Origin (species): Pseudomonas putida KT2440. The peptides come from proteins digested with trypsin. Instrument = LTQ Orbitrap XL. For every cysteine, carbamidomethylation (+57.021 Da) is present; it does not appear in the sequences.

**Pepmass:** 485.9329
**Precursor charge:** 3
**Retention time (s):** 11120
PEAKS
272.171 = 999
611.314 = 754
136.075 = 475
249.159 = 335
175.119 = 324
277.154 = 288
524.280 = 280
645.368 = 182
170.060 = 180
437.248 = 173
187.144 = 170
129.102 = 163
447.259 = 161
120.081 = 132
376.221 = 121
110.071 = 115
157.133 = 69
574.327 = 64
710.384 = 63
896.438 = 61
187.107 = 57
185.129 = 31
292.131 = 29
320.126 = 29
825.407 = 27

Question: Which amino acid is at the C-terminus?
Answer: Arginine, written R.

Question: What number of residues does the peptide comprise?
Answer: Length: 13 residues.

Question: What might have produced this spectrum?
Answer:
1) LYVAIADVSSYVR, secure

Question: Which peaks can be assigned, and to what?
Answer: 136.08 -> immonium Y | 157.13 -> internal AI-CO | 175.12 -> y(1) | 185.13 -> internal AI | 187.11 -> internal VS | 249.16 -> a(2) | 277.15 -> b(2) | 376.22 -> b(3) | 437.25 -> y(3) | 447.26 -> b(4) | 524.28 -> y(4) | 611.31 -> y(5) | 710.38 -> y(6) | 825.41 -> y(7) | 896.44 -> y(8)

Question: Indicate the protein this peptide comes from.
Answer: Ribonuclease R (rnr, Q88DE6), residues 304 to 316.

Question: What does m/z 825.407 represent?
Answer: Ion: y(7). m/z: 825.407. Corresponds to the last 7 residues (DVSSYVR), charge 1+.

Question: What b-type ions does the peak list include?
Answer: b2, b3 and b4.